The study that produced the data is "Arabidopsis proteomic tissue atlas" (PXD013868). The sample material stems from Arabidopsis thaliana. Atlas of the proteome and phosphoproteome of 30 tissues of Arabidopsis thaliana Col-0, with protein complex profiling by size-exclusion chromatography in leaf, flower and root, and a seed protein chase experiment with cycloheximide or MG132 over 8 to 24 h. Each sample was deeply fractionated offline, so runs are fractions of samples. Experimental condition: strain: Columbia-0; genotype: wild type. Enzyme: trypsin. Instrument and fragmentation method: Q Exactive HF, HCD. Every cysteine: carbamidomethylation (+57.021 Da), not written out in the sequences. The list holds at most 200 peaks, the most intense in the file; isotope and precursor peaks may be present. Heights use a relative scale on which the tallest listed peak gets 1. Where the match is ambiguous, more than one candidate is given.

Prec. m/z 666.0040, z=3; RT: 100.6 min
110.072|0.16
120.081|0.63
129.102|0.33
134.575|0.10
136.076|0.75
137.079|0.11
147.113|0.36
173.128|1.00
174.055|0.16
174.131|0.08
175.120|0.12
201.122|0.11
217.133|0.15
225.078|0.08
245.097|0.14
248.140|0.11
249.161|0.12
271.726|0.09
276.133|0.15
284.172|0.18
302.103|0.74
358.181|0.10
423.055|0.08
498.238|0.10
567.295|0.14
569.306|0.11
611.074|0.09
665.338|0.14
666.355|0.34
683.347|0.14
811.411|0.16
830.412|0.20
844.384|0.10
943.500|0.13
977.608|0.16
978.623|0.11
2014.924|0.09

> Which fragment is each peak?
147.113	y1
284.172	y2
569.306	y5
683.347	y6
830.412	y7
943.500	y8
811.411	y14++
276.133	b2
129.102	y1-H2O
358.181	b3-NH3
248.140	a2
245.097	int. PM(ox)
110.072	H immonium
120.081	F immonium
136.076	Y immonium
137.079	Y immonium M+1

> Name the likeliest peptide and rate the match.
* QFVPM(ox)LGTYIFNGIDHK	99%

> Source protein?
NEDD8-activating enzyme E1 regulatory subunit AXR1 (AXR1, P42744), residues 518 to 534; it is shared, with other genes numbering 2.

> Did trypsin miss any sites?
No, none.

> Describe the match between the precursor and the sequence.
The calculated m/z is 666.0047, so the error is -1.1 ppm.